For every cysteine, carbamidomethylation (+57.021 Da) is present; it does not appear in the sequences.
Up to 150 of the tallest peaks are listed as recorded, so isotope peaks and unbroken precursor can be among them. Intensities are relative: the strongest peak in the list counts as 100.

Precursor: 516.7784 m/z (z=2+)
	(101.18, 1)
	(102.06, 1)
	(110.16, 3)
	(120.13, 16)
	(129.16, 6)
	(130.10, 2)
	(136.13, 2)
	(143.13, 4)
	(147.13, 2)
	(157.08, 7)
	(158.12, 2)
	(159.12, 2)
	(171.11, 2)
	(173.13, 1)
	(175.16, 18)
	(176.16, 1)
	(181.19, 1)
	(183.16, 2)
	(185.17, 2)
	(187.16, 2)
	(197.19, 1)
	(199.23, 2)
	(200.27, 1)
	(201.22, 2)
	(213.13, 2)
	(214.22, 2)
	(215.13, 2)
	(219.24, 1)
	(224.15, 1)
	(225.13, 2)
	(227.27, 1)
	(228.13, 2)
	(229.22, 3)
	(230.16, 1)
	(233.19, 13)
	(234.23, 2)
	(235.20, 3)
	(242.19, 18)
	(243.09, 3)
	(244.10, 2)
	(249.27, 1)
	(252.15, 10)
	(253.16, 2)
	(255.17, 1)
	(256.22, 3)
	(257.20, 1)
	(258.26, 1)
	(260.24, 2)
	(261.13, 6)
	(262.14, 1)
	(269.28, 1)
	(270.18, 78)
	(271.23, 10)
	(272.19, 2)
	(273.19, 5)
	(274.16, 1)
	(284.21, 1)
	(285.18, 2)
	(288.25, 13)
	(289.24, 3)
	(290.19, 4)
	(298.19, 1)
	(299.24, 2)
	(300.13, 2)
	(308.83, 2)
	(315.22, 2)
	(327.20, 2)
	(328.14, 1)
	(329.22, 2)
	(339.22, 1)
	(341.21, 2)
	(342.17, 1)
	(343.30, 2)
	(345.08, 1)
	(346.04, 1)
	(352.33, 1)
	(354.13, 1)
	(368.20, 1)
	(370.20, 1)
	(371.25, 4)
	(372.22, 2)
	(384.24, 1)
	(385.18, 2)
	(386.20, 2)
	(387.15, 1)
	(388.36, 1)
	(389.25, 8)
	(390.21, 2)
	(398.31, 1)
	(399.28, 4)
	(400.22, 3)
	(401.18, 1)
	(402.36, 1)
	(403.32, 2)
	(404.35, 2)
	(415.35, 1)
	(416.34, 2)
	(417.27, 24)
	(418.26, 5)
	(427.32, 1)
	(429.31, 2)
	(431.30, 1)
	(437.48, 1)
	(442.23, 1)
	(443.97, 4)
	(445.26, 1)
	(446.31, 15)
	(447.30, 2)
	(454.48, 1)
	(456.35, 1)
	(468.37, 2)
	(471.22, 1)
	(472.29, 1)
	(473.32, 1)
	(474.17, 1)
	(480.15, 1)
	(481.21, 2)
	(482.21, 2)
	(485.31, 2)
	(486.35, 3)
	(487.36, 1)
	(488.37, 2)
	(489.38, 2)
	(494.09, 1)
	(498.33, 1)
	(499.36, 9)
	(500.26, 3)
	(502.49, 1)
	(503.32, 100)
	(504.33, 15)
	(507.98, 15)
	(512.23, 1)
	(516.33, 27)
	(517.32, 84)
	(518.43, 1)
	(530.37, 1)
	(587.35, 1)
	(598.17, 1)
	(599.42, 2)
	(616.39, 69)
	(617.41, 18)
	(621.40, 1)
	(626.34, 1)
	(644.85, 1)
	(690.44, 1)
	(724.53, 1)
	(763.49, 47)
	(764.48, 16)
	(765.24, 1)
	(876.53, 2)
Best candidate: (fo)-QLFLGGVDR
Match probability: 90%
Lower-ranked matches: -
Molecular formula: C46H73N13O14; Precursor mass error: +2.2 ppm; Matched intensity: 58%; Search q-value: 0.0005; From protein: ADP/ATP translocase 1 (SLC25A4, P12235); Protein's organism: Homo sapiens; Observed mass: 1031.542 Da; Order not shown by the fragments: G6-V7
Fragment annotation: F immonium at 120.13 | a1 at 129.16 | b1 at 157.08 | y1 at 175.16 | a2 at 242.19 | b2-H2O at 252.15 | b2 at 270.18 | y2-NH3 at 273.19 | y2 at 290.19 | y3-H2O at 371.25 | b3-H2O at 399.28 | b3 at 417.27 | b3 13C at 418.26 | y4 at 446.31 | y4 13C at 447.30 | y5-H2O at 485.31 | y5-NH3 at 486.35 | y5-NH3 13C at 487.36 | y5 at 503.32 | y5 13C at 504.33 | precursor-H2O++ at 507.98 | y6 at 616.39 | y6 13C at 617.41 | y7 at 763.49 | y7 13C at 764.48

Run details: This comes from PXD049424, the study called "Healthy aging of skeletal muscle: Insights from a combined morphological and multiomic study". Organism(s): Homo sapiens. Experimental condition: material: skeletal muscle biopsy; clinical group: healthy (no neuromuscular disorder); extract: whole tissue protein lysate, tryptic digest. The protease used was trypsin. Acquisition: HCD on Orbitrap Fusion Lumos. Fragment masses are of low resolution, good to about 0.5 m/z.